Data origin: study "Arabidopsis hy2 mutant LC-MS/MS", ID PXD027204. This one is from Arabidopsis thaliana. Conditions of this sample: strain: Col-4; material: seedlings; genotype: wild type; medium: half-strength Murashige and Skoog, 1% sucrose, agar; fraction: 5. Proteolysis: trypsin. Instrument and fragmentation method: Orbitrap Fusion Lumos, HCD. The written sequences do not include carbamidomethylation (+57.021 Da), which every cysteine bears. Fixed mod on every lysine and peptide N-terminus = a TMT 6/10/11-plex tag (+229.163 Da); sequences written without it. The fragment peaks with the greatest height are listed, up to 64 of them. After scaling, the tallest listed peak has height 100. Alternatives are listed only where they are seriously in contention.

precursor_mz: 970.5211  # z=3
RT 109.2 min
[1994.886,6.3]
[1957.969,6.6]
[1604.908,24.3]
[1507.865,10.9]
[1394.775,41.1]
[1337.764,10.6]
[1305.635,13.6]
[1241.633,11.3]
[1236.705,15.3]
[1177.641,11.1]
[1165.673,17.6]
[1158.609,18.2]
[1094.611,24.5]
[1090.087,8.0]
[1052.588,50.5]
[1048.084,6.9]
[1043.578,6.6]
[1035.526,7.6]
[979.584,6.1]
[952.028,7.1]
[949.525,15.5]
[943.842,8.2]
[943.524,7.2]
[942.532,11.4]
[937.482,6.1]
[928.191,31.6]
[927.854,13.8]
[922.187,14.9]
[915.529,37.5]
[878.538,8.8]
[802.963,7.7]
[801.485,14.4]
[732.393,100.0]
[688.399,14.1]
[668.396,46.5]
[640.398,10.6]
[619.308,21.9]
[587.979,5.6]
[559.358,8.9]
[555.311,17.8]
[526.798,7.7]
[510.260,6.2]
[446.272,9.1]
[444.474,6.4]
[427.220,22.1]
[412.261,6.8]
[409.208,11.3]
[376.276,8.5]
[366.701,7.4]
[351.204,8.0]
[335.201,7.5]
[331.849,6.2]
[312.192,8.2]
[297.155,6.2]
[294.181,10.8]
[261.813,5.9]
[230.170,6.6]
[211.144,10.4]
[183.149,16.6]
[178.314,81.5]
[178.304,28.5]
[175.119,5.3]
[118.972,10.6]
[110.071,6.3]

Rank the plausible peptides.
M(+15.99)GNALPLTDM(+15.99)PLGTAIHNIEITLGR (very strong, 99%)

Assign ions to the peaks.
* 175.12 = y1 +R
* 446.27 = y4 +TLG
* 559.36 = y5 +I
* 688.40 = y6 +E
* 801.49 = y7 +I
* 915.53 = y8 +N
* 1052.59 = y9 +H
* 526.80 = y9 2+
* 1165.67 = y10 +I
* 1236.71 = y11 +A
* 1337.76 = y12 +T
* 1394.78 = y13 +G
* 1507.87 = y14 +L
* 1604.91 = y15 +P
* 802.96 = y15 2+
* 619.31 = b4
* 732.39 = b5 +L
* 942.53 = b7 +PL
* 1043.58 = b8 +T
* 1158.61 = b9 +D
* 1305.64 = b10 +M(+15.99)
* 555.31 = b4-CH4SO
* 668.40 = b5-CH4SO
* 878.54 = b7-CH4SO
* 979.58 = b8-CH4SO
* 1094.61 = b9-CH4SO
* 183.15 = int(LP-CO)
* 211.14 = int(LP)
* 294.18 = int(PLT-H2O)
* 312.19 = int(PLT)
* 427.22 = int(PLTD)
* 110.07 = immonium H
* 230.17 = cleaved tag